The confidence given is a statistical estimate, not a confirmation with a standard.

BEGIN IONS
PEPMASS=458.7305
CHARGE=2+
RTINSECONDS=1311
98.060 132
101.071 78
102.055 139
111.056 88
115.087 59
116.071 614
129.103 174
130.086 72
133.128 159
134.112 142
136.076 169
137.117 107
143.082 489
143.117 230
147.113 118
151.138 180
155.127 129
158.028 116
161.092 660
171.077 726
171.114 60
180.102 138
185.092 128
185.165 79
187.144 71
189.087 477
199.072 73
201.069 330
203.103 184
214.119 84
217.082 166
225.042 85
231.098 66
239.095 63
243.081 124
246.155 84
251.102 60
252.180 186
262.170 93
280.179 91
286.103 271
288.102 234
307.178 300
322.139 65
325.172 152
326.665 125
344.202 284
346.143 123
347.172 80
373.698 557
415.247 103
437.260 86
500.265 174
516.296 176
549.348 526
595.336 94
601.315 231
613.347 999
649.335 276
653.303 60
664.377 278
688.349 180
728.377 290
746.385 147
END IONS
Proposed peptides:
1. STDPTM(ox)IK(+8)	confident
Formula: C31[13C]6H65N7[15N]2O15S
Explained intensity: 40%
Bonds covered: 5 of 7
Precursor neutral mass: 915.446 Da
Ions assigned: [(137.117, "y1-H2O"), (155.127, "y1"), (161.092, "a2"), (171.077, "b2-H2O"), (189.087, "b2"), (286.103, "b3-H2O"), (307.178, "y5^2"), (346.143, "int. PTM(ox)"), (415.247, "y3"), (516.296, "y4"), (549.348, "y5-CH4SO"), (595.336, "y5-H2O"), (613.347, "y5"), (664.377, "y6-CH4SO"), (728.377, "y6")]

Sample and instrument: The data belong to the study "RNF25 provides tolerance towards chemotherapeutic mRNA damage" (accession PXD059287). This sample is of Homo sapiens origin. SILAC HAP1 lysates (RIPA, 500 mM NaCl, sonication) pooled 1:1:1, acetone precipitated, trypsin digested; diGly antibody or TiO2 enrichment, SCX fractionation, StageTips; nanoLC C18 55 cm, DDA top15 HCD on Orbitrap. Conditions of this sample: strain: HAP1; material: cells; dose: 5 µM; time: 4 hours; extract: diGly (ubiquitin remnant) peptide enrichment. Digestion enzyme: trypsin. Instrument: Q Exactive Plus, HCD.